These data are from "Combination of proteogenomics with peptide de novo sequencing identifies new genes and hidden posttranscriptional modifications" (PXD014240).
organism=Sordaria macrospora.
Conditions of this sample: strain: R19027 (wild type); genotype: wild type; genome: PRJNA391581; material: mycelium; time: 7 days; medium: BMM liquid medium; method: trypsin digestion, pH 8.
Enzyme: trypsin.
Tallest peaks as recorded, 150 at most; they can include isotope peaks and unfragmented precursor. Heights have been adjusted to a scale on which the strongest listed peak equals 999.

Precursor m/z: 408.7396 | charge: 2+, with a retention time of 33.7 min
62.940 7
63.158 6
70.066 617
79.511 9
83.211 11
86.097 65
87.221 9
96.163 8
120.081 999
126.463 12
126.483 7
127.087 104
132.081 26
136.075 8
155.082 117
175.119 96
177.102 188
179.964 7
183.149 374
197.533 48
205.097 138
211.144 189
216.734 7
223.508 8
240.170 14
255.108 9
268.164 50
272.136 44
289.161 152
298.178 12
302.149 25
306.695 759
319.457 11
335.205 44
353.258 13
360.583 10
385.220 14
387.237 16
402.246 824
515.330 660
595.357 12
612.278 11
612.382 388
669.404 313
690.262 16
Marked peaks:
y1 +R 175.12
y2 +N 289.16
y3 +I 402.25
y4 +L 515.33
y5 +P 612.38
y5++ 306.70
y6 +G 669.40
y6++ 335.21
b2 +FG 205.10
b3 +P 302.15
y2-NH3 272.14
y3-NH3 385.22
y5-NH3 595.36
y5-NH3++ 298.18
a2 177.10
int. GP-CO 127.09
int. GP 155.08
int. PL-CO 183.15
int. PL 211.14
int. GPL 268.16
imm. P 70.07
imm. L/I 86.10
imm. F 120.08
Peptide: FGPLINR, probability 99%
Formula: C38H61N11O9; Calculated mass: 815.4654 Da; Precursor mass error: -0.9 ppm; Cleavages seen: 6 of 6; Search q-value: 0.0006; From protein: Tubulin-specific chaperone A (SMACR_04584, A0A8S9A5S3); Species: Sordaria macrospora; Measured neutral mass: 815.465 Da; Peptide ends: one end was not made by the enzyme; Residues the ladder does not order: none